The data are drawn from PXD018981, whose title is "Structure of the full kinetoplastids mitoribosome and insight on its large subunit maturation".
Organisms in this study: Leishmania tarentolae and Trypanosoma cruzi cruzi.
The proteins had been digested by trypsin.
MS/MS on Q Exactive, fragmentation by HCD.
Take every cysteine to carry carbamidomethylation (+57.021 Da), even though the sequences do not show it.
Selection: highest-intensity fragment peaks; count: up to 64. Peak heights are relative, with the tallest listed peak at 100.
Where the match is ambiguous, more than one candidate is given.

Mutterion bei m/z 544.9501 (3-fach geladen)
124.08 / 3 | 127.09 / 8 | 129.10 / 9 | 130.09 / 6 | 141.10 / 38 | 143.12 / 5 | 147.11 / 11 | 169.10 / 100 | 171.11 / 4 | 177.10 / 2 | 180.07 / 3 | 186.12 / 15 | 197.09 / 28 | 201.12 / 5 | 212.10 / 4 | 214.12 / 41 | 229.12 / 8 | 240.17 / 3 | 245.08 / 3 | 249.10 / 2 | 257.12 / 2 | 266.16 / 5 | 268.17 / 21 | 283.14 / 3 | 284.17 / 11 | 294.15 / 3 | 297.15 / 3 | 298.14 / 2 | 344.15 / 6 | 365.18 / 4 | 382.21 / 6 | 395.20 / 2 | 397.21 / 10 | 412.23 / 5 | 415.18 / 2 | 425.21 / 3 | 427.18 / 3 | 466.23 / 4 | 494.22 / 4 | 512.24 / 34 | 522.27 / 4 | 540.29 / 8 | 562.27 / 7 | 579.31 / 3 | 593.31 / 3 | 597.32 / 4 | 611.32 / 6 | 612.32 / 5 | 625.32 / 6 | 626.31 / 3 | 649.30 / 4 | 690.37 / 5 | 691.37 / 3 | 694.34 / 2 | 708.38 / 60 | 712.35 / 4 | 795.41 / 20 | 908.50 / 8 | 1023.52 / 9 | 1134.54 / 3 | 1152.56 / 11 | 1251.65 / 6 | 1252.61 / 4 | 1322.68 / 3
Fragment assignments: 147.11: y1, 284.17: y2, 412.23: y3, 540.29: y4, 611.32: y5, 708.38: y6, 795.41: y7, 908.50: y8, 1023.52: y9, 1152.56: y10, 1251.65: y11, 626.31: y11^2+, 1322.68: y12, 214.12: b2, 382.21: b4, 129.10: y1-18, 130.09: y1-17, 266.16: y2-18, 395.20: y3-17, 1134.54: y10-18, 197.09: b2-17, 294.15: b3-17, 365.18: b4-17, 186.12: a2, 141.10: int PA-28, 143.12: int AV-28, 169.10: int PA, 171.11: int AV, 201.12: int LS, 212.10: int NP, 229.12: int VE, 245.08: int ED, 257.12: int QQ, 268.17: int PAV, 283.14: int NPA, 297.15: int PAQ, 344.15: int VED, 397.21: int PAVE, 415.18: int AVED, 425.21: int PAQQ, 512.24: int PAVED, 562.27: int PAQQH, 625.32: int PAVEDL
Match: VNPAVEDLSPAQQHK
ID confidence: confident, 99%
Modifications: none
Calculated monoisotopic mass: 1631.8267 Da
Bonds covered: 13 of 14
Protein's organism: Leishmania tarentolae
Observed mass: 1631.828 Da